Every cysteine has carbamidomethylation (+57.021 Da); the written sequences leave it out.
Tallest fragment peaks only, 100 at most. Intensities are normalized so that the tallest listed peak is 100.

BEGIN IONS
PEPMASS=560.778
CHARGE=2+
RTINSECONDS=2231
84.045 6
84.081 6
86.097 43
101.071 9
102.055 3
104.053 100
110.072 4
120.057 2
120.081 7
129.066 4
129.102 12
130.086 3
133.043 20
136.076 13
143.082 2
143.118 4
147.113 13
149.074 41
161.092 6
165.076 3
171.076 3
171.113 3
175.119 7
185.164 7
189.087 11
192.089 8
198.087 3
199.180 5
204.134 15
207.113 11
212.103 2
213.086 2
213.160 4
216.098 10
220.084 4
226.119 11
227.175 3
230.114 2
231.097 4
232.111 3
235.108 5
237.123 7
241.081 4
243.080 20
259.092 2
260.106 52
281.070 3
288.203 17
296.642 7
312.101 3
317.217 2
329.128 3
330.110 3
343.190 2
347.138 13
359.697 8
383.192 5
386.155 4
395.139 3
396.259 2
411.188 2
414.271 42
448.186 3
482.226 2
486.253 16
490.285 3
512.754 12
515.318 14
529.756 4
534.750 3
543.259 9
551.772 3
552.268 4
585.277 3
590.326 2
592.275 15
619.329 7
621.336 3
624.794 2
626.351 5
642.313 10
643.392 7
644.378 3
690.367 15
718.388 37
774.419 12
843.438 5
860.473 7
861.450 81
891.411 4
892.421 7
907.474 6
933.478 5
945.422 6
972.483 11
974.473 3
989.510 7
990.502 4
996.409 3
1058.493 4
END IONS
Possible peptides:
1. MQSMQTPLGK	very strong
Modifications: none
Intensity explained: 55%
Backbone bonds with an ion: 8 of 9
Taxon: Homo sapiens
Explained peaks: y1 = 147.113, y2 = 204.134, y3 = 317.217, y4 = 414.271, y5 = 515.318, y7 = 774.419, y8 = 861.450, y9 = 989.510, b2 = 260.106, b3 = 347.138, y1-H2O = 129.102, y1-NH3 = 130.086, y4-H2O = 396.259, y6-NH3 = 626.351, y8-H2O = 843.438, y9-NH3 = 972.483, y9-H2O 2+ = 486.253, b2-NH3 = 243.080, b3-H2O = 329.128, b3-NH3 = 330.110, a2 = 232.111, parent-H2O 2+ = 551.772, parent-NH3 2+ = 552.268, LG-CO internal = 143.118, LG internal = 171.113, QS-H2O internal = 198.087, QT-H2O internal = 212.103, QS internal = 216.098, QT internal = 230.114, SMQT internal = 448.186, imm(Q-NH3) = 84.045, imm(K-NH3) = 84.081, imm(L/I) = 86.097, imm(Q) = 101.071, imm(M) = 104.053

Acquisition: Species: Homo sapiens. The sample: strain: U2OS; treatment: hydroxyurea; time: 2 h; extract: His10-SUMO-2 conjugate purification (denaturing). Peptides were generated by digestion with trypsin. The fragments were produced by HCD.